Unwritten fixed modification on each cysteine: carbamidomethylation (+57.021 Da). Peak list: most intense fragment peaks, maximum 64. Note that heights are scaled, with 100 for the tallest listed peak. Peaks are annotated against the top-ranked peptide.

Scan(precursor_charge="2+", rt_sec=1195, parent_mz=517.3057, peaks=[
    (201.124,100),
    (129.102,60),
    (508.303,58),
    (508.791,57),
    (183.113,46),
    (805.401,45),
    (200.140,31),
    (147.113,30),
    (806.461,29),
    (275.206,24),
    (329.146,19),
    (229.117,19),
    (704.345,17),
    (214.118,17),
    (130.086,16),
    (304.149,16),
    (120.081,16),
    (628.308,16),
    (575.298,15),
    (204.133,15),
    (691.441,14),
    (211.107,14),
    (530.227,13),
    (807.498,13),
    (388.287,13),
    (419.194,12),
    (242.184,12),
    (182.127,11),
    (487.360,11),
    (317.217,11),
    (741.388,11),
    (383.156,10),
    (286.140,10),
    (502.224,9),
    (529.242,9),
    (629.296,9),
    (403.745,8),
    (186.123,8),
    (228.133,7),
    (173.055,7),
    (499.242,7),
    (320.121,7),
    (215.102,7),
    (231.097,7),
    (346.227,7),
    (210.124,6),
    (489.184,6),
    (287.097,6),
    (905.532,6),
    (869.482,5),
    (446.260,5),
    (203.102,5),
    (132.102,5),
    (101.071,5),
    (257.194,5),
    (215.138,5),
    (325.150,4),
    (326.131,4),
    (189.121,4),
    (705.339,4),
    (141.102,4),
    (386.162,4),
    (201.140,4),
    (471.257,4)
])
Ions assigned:
a(1) 101.071
imm(F) 120.081
y(1)-H2O 129.102
y(1)-NH3 130.086
y(1) 147.113
internal-DG 173.055
a(2) 200.140
b(2)-H2O 210.124
b(2)-NH3 211.107
internal-VD 215.102
b(2) 228.133
internal-IK 242.184
y(2)-H2O 257.194
y(2) 275.206
internal-DGF 320.121
b(3)-H2O 325.150
b(3)-NH3 326.131
y(6)^2 346.227
b(4)-NH3 383.156
y(3) 388.287
y(7)^2 403.745
y(4) 487.360
prec-H2O^2 508.303
prec-NH3^2 508.791
b(5)-H2O 529.242
b(5)-NH3 530.227
b(6)-H2O 628.308
b(6)-NH3 629.296
y(6) 691.441
b(7)-H2O 741.388
y(7) 806.461
b(8)-H2O 869.482
y(8) 905.532
Proposed sequence: QVDGFVIKK
Certainty: 0.99
Alternatives: -
Formula: C48H80N12O13 | Precursor error: +0.1 ppm | Matched intensity: 54% | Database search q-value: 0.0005 | From protein: Aconitate hydratase A (citB, P09339) | Protein positions: 59-67

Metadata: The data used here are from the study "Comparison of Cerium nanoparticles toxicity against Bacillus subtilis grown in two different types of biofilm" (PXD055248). The material is from Bacillus subtilis. The sample: strain: NCIB3610. Proteins were proteolysed with trypsin. Instrument = Q Exactive.